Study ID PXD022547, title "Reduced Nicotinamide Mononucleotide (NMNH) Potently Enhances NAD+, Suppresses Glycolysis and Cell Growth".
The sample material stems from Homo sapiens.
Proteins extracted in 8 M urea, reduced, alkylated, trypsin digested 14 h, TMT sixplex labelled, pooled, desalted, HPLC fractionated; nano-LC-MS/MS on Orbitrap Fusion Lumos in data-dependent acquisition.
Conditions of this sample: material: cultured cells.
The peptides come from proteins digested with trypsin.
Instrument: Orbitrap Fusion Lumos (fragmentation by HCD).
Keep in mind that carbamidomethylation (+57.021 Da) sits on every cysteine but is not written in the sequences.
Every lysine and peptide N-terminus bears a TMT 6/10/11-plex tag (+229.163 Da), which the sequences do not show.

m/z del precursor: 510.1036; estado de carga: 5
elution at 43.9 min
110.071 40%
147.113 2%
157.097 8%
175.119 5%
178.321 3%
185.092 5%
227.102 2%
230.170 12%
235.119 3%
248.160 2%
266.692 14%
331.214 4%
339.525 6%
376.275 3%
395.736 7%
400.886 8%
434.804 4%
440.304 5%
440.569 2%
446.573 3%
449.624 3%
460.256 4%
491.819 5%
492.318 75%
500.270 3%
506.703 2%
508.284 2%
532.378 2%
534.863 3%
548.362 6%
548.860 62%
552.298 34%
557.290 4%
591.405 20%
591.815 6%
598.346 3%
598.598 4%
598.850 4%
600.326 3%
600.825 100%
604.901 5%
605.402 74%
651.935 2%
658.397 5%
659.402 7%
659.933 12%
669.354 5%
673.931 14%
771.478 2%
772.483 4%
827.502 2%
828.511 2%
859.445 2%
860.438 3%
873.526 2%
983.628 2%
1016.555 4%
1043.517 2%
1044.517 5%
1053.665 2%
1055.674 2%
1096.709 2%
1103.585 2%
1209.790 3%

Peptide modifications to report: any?
Negative.

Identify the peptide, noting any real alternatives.
1. PLAKDLLHPSPEEEKR - confident

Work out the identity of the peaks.
y8++ 600.825 | b5++ 492.318 | b7++ 605.402 | b6++ 548.860 | imm. H 110.071 | y7++ 552.298 | y2++ 266.692 | b8++ 673.931 | tag ion 230.170 | y8+++ 400.886 | int. PS-CO 157.097 | y4++ 395.736 | y6+++ 339.525 | y8-H2O++ 591.815 | y1+ 175.119 | int. PS 185.092 | b2+ 440.304 | y9++ 669.354 | y5++ 460.256 | b4++ 434.804 | y6+ 1016.555 | y3++ 331.214 | b8+++ 449.624 | int. HP 235.119 | y6-NH3++ 500.270 | y9+++ 446.573 | b7+ 1209.790 | b5+ 983.628 | y2+ 532.378 | b6+ 1096.709 | precursor-NH3^5 506.703 | y7+ 1103.585 | int. PE 227.102